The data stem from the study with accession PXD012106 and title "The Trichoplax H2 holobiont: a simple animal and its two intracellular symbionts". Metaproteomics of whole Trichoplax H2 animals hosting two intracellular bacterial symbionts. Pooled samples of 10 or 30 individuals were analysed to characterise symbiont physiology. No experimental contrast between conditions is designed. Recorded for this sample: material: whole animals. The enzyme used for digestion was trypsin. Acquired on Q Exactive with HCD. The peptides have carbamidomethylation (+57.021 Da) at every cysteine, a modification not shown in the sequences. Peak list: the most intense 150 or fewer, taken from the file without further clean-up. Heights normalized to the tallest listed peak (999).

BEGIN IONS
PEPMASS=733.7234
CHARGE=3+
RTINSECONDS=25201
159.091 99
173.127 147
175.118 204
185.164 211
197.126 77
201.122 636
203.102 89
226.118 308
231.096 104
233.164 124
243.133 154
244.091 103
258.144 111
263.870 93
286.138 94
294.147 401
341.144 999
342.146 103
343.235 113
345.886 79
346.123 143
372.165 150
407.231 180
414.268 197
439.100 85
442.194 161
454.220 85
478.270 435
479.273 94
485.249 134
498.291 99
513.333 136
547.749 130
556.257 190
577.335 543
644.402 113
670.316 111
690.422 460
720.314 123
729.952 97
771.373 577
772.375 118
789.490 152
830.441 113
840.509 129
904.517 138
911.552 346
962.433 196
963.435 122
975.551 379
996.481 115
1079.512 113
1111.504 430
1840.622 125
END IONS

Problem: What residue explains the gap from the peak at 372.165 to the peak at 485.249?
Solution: A residue mass of 113.084, that of leucine or isoleucine (L/I), matches the observed gap of 113.084.

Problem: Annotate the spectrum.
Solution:
* 226.118 = int(PQ)
* 243.133 = b(4) 2+
* 244.091 = int(QD)
* 286.138 = int(ADV)
* 294.147 = y(2)
* 341.144 = int(PQD)
* 342.146 = int(PQD) 13C
* 343.235 = y(3)-CH4SO
* 372.165 = b(3)
* 407.231 = y(3)
* 414.268 = y(4)-CH4SO
* 442.194 = int(TPQD)
* 478.270 = y(4)
* 479.273 = y(4) 13C
* 485.249 = b(4)
* 547.749 = b(10)-NH3 2+
* 556.257 = b(10) 2+
* 577.335 = y(5)
* 670.316 = b(6)
* 690.422 = y(6)
* 771.373 = b(7)
* 772.375 = b(7) 13C
* 789.490 = y(7)
* 904.517 = y(8)
* 911.552 = y(9)-CH4SO
* 975.551 = y(9)
* 996.481 = b(9)
* 1111.504 = b(10)

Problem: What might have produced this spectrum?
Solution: FSHLGQTPQDIADVIVALM[Oxidation]K
Assignment confidence: very strong, 99%

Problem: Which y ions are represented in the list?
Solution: y2, y3, y4, y5, y6, y7, y8 and y9.

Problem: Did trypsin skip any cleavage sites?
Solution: No site was missed.

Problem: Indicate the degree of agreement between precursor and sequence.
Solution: Taking 733.7208 as the calculated m/z, the error equals +3.6 ppm.

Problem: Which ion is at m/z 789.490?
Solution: Assignment for m/z 789.490: y(7), i.e. the last 7 residues (VIVALMK), charge 1+.